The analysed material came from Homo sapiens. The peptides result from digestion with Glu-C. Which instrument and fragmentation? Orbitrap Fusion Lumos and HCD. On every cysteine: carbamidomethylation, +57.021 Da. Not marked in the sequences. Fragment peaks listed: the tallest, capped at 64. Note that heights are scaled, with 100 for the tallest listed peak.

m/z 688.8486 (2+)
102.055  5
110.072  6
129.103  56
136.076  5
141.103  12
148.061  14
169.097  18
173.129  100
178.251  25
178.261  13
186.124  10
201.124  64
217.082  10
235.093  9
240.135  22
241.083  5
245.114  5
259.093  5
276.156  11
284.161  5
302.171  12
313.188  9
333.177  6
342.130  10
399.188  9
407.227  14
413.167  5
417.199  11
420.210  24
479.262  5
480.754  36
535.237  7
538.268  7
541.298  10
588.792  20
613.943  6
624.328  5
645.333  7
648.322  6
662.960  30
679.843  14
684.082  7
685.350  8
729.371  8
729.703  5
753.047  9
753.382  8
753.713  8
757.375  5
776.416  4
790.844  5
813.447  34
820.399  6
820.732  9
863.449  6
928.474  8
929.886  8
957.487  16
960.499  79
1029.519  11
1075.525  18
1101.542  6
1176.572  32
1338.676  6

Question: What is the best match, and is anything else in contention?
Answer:
1. SLTDPSKLDSGKE [almost certain]

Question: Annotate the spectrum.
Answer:
- 148.061: y1 +E
- 276.156: y2 +K
- 333.177: y3 +G
- 420.210: y4 +S
- 535.237: y5 +D
- 648.322: y6 +L
- 776.416: y7 +K
- 863.449: y8 +S
- 960.499: y9 +P
- 480.754: y9^2+
- 1075.525: y10 +D
- 538.268: y10^2+
- 1176.572: y11 +T
- 588.792: y11^2+
- 645.333: y12^2+ +L
- 201.124: b2 +SL
- 302.171: b3 +T
- 417.199: b4 +D
- 957.487: b9
- 1101.542: b11 +SG
- 284.161: b3-H2O
- 399.188: b4-H2O
- 173.129: a2
- 679.843: p-H2O^2+
- 186.124: int. GK
- 217.082: int. TD
- 313.188: int. PSK
- 541.298: int. PSKLD
- 102.055: Imm-E